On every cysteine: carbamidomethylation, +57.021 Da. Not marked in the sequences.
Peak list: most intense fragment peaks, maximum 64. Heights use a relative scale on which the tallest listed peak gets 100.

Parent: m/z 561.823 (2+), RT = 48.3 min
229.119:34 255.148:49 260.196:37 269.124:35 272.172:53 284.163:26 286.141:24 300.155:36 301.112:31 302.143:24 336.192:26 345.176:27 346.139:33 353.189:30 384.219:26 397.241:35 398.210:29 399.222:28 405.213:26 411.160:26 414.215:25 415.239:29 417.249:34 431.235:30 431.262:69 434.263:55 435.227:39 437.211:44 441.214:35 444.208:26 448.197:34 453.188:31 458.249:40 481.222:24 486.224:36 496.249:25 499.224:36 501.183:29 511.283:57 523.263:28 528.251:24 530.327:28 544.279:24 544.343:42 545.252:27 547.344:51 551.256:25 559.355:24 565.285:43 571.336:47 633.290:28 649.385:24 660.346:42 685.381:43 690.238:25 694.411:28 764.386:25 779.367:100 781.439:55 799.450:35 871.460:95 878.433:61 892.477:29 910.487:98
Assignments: 910.49 is y8+, 781.44 is y7+, 434.26 is y4+, 547.34 is y5+, 260.20 is y2+, 892.48 is y8-H2O+, 694.41 is y6+
Match: LVESFISSLK (near certain)
Modifications: none | Formula: C52H87N11O16 | Calculated monoisotopic mass: 1121.6332 Da | Backbone bonds with an ion: 6 of 9 | Precursor neutral mass: 1121.631 Da

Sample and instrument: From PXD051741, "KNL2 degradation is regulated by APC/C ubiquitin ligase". Biological source: Arabidopsis thaliana. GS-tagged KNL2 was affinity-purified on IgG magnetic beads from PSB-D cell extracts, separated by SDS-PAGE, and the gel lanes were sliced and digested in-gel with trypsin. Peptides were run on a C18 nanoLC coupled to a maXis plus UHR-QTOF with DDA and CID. Recorded for this sample: extract: IgG bead affinity purification, in-gel tryptic digest. Proteins were cut into peptides with trypsin. Instrument used: maXis.